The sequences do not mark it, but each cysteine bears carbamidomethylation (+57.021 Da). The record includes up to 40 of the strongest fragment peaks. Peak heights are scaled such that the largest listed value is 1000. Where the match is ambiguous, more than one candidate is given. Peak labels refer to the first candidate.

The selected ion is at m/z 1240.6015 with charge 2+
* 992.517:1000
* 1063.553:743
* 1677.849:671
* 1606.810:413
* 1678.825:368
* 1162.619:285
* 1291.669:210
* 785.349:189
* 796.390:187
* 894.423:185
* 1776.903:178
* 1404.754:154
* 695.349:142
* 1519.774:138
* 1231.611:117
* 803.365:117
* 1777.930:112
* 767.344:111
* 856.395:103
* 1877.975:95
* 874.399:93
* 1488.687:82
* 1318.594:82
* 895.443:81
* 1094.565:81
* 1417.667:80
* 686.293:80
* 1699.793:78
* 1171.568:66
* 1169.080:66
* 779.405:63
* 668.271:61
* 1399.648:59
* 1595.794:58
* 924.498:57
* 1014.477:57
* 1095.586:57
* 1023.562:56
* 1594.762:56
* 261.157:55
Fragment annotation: 695.349 = y7 | 796.390 = y8 | 992.517 = y10 | 1063.553 = y11 | 1162.619 = y12 | 1291.669 = y13 | 1404.754 = y14 | 1519.774 = y15 | 1606.810 = y16 | 1677.849 = y17 | 1776.903 = y18 | 1877.975 = y19 | 803.365 = b8 | 874.399 = b9 | 1318.594 = b13 | 1417.667 = b14 | 1488.687 = b15 | 686.293 = b7-18 | 785.349 = b8-18 | 856.395 = b9-18 | 1399.648 = b14-18 | 1231.611 = prec-18^2+
Plausible peptides: {"DMTGPTTVASDLEVAPVTGGSATFR": "99%"}
Modifications: none
Molecular formula: C105H170N28O39S
Calculated mass: 2479.1901 Da
Mass error: -0.7 ppm

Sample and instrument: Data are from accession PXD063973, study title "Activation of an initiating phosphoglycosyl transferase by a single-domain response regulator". The sample derives from Myxococcus xanthus DK 1622. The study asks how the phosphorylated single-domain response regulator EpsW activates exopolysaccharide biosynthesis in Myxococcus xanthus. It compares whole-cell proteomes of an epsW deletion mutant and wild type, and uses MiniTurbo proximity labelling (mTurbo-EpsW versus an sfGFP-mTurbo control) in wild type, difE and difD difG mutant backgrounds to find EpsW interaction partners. Sample details: strain: DK1622 background; material: cells. Proteolytic enzyme: trypsin. Fragmentation: HCD; instrument: Orbitrap Exploris 480.